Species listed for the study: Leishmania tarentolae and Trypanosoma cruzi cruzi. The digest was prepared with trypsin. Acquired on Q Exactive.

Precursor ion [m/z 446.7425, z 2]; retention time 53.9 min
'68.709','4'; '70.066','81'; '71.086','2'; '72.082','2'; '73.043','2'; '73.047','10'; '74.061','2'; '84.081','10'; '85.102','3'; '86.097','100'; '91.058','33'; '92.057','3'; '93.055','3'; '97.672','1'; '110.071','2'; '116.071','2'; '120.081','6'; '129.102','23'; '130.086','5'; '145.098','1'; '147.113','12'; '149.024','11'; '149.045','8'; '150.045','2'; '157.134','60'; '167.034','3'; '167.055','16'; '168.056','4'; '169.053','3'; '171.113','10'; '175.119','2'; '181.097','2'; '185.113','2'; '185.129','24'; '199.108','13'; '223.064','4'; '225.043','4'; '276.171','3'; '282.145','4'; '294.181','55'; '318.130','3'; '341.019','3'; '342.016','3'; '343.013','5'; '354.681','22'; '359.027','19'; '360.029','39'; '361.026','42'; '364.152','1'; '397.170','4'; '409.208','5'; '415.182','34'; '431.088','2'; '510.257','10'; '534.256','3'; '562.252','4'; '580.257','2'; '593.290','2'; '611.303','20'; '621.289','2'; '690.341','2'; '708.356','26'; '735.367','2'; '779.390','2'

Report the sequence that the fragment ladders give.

The 2+ precursor at m/z 446.7425 corresponds to a neutral mass of 891.470 Da.

For the y series, read from the C-terminus and start from water plus a proton (19.018):
y1 147.113: +128.095 = K
y2 294.181: +147.068 = F
y3 409.208: +115.027 = D
y4 510.257: +101.049 = T
y5 611.303: +101.046 = T
y6 708.356: +97.053 = P
y7 779.390: +71.034 = A
From the last y ion to the whole peptide (MH+): 113.09 = L/I

Assigned peptide LAPTTDFK, theoretical mass 891.470 Da. Caveat: nothing in these steps tells L from I.

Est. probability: 99%
Peak assignments: 147.113 -> y1, 294.181 -> y2, 409.208 -> y3, 510.257 -> y4, 611.303 -> y5, 708.356 -> y6, 354.681 -> y6++, 779.390 -> y7, 185.129 -> b2, 129.102 -> y1-H2O, 130.086 -> y1-NH3, 276.171 -> y2-H2O, 593.290 -> y5-H2O, 690.341 -> y6-H2O, 157.134 -> a2, 171.113 -> int(PT-CO), 181.097 -> int(PT-H2O), 199.108 -> int(PT), 318.130 -> int(TTD), 364.152 -> int(TDF), 415.182 -> int(PTTD), 562.252 -> int(PTTDF), 70.066 -> Imm-P, 74.061 -> Imm-T, 84.081 -> Imm-K-NH3, 86.097 -> Imm-L/I, 120.081 -> Imm-F